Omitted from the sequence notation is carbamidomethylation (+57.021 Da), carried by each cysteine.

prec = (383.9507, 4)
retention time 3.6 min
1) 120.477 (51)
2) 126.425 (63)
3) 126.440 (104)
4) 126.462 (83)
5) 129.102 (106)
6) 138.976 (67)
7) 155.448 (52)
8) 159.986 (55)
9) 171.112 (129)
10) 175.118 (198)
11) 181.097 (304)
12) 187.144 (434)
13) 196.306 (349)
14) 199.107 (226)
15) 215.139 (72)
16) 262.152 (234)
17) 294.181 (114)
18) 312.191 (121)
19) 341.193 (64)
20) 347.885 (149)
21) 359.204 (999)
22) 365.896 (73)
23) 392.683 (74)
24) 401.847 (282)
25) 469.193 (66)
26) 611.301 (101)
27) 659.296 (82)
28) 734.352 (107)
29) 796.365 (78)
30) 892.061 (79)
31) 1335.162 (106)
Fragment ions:
- 175.12: y1
- 262.15: y2
- 359.20: y3
- 796.37: y7
- 611.30: y11²⁺
- 199.11: b2
- 312.19: b3
- 341.19: y3-H2O
- 181.10: b2-H2O
- 294.18: b3-H2O
- 171.11: a2
- 187.14: TL-CO internal
- 215.14: TL internal
Top hit: PTLPAKEHGNEPSR
Posterior probability: 90%
PTMs: none; Chemical formula: C65H105N21O22; Calculated monoisotopic mass: 1531.7743 Da; Explained intensity: 61%; Bonds covered: 6 of 13; Protein's organism: Sordaria macrospora; Precursor neutral mass: 1531.774 Da

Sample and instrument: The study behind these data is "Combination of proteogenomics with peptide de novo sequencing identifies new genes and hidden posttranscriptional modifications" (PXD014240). organism=Sordaria macrospora. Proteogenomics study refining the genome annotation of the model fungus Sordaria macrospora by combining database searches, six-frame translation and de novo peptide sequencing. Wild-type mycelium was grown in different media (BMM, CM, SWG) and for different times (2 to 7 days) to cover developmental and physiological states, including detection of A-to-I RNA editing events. Experimental condition: strain: R19027 (wild type); genotype: wild type; genome: PRJNA391581; material: mycelium; time: 7 days; medium: BMM liquid medium; method: trypsin digestion, pH 8. Peptides were produced with trypsin as the protease.